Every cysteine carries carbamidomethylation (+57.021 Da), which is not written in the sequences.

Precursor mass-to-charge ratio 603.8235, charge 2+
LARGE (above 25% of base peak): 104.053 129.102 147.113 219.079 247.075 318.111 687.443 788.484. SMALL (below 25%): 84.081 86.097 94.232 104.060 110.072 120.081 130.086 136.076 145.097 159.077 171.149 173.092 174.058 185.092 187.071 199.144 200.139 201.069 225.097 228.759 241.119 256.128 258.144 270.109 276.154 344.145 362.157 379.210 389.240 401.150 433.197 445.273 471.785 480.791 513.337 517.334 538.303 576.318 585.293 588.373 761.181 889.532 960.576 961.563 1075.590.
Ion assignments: {"immonium M": 104.053, "b2": 247.075, "y1-18": 129.102, "a2": 219.079, "b3": 318.111, "y7": 788.484, "y1": 147.113, "y6": 687.443, "y9": 960.576, "immonium K-17": 84.081, "y10": 1075.590, "internal AK": 200.139, "y8": 889.532, "y5": 588.373, "y3": 389.240, "y1-17": 130.086, "y4": 517.334, "immonium L/I": 86.097, "y9(2+)": 480.791, "y2": 276.154, "y9-18(2+)": 471.785, "internal AT": 173.092, "internal DA-28": 159.077, "y2-18": 258.144, "y8(2+)": 445.273, "y10(2+)": 538.303, "b4-18": 401.150, "internal AT-28": 145.097, "internal DA": 187.071}
Likeliest peptide: MDATTVAKLEK, firm, 99%
Backbone bonds with an ion: 10 of 10
Order not fixed by the main ion series: none

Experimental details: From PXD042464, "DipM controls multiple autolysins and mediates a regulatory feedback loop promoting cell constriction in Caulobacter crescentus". The sample was taken from Caulobacter vibrioides. The study maps protein interaction partners of the cell-division regulator DipM and its autolysin targets in Caulobacter crescentus by crosslinking co-immunoprecipitation and mass spectrometry. These runs belong to the SdpA-FLAG bait experiment, in which the FLAG-tagged lytic transglycosylase SdpA is compared with an untagged SdpA control strain. Experimental condition: strain: NA1000 derivative; material: cells; extract: anti-FLAG co-immunoprecipitation after formaldehyde crosslinking. The peptides come from proteins digested with trypsin. MS/MS on Q Exactive Plus, fragmentation by HCD.